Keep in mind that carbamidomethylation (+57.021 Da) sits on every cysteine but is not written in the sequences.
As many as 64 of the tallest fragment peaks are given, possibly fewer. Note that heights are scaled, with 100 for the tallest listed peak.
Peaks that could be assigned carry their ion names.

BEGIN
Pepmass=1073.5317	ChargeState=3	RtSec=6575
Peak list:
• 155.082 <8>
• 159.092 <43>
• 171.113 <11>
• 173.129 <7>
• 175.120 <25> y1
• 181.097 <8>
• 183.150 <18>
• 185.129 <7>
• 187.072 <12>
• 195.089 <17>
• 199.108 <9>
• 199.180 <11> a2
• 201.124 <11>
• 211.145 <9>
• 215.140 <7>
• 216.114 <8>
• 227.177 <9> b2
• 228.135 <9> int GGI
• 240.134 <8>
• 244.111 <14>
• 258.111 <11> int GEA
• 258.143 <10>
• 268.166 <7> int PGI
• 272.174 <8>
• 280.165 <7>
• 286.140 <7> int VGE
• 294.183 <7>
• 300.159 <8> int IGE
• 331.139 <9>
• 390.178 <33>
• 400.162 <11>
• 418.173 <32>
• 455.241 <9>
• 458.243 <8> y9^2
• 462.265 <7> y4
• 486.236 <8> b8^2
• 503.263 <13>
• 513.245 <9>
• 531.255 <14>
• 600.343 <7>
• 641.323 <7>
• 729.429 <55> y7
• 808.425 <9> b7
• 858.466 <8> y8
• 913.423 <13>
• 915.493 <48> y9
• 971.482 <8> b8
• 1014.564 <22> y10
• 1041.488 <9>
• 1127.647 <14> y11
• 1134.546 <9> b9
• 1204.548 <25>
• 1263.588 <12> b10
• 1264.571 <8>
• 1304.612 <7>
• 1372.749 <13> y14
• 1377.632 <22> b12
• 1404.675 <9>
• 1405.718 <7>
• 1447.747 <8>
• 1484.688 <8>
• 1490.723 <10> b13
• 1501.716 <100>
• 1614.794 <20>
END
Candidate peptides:
1. ILTVEDHYYEGGIGEAVSSALVGEPGITVSR (prob. 99%)
Chemical formula: C142H224N36O49; Monoisotopic mass: 3217.6143 Da; Error: -12.7 ppm; Matched intensity: 37%; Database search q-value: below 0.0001; Source protein: Transketolase (TKT, A0ABI7YVR3); Residues: 619-649; Species: Felis catus; Measured neutral mass: 3217.573 Da

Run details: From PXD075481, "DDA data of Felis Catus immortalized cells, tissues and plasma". Material from Felis catus was analysed. The sample: material: brain tissue; health: healthy. Digestion enzyme: trypsin. These are HCD spectra acquired on Q Exactive HF.